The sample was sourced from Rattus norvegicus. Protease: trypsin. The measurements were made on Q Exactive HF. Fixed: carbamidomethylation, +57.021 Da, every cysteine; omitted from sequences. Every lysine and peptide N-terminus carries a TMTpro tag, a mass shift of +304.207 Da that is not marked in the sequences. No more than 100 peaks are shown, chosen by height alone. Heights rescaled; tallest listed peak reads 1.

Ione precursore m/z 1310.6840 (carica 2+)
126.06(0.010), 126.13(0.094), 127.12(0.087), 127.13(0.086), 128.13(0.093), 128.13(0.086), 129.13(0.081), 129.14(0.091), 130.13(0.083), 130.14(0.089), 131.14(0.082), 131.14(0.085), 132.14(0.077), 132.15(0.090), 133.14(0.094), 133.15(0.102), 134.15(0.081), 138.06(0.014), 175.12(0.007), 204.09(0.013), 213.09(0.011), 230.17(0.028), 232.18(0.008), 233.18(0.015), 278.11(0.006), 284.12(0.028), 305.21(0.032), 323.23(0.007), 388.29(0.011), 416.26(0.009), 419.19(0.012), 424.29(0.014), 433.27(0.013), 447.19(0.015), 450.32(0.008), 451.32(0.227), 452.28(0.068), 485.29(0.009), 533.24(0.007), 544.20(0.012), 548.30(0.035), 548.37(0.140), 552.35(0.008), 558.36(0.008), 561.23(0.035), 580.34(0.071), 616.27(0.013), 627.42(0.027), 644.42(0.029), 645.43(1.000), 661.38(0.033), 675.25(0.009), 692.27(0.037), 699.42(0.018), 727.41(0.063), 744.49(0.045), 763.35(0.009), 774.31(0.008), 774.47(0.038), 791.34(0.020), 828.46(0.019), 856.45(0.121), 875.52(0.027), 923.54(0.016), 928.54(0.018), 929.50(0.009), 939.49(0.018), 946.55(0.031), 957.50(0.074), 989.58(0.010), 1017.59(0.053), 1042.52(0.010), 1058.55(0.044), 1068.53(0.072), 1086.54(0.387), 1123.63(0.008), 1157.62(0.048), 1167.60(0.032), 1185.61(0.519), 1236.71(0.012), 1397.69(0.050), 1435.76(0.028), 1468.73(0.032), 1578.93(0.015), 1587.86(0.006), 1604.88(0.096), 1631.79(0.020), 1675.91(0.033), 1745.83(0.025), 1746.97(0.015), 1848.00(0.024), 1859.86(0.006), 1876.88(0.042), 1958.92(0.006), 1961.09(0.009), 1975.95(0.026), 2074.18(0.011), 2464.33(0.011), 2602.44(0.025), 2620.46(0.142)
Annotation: 451.32 (y(1) +K), 548.37 (y(2) +P), 645.43 (y(3) +P), 744.49 (y(4) +V), 989.58 (y(6) +NM), 1435.76 (y(10)), 452.28 (b(1) +F), 580.34 (b(2) +Q), 727.41 (b(3) +F), 856.45 (b(4) +E), 957.50 (b(5) +T), 1086.54 (b(6) +E), 1185.61 (b(7) +V), 1397.69 (b(9) +PD), 1468.73 (b(10) +A), 1631.79 (b(11) +Y), 1745.83 (b(12) +N), 1876.88 (b(13) +M), 1975.95 (b(14) +V), 627.42 (y(3)-H2O), 939.49 (b(5)-H2O), 1068.53 (b(6)-H2O), 1167.60 (b(7)-H2O), 1859.86 (b(13)-NH3), 1958.92 (b(14)-NH3), 424.29 (a(1)), 552.35 (a(2)), 699.42 (a(3)), 828.46 (a(4)), 929.50 (a(5)), 1058.55 (a(6)), 1157.62 (a(7)), 213.09 (int PD), 278.11 (int YN), 284.12 (int PDA), 447.19 (int PDAY), 561.23 (int PDAYN), 692.27 (int PDAYNM), 305.21 (tag ion), 126.13 (reporter), 127.12 (reporter), 127.13 (reporter), 128.13 (reporter), 128.13 (reporter), 129.13 (reporter), 129.14 (reporter), 130.13 (reporter), 130.14 (reporter), 131.14 (reporter), 131.14 (reporter), 132.14 (reporter), 132.15 (reporter), 133.14 (reporter), 133.15 (reporter), 134.15 (reporter)
Best match: FQFETEVPDAYNMVPPK (99%)
Mods: only the fixed ones | Formula: C109[13C]14H184N22[15N]4O34S | Calculated monoisotopic mass: 2619.3540 Da | Mass error: -0.2 ppm | Explained intensity: 84% | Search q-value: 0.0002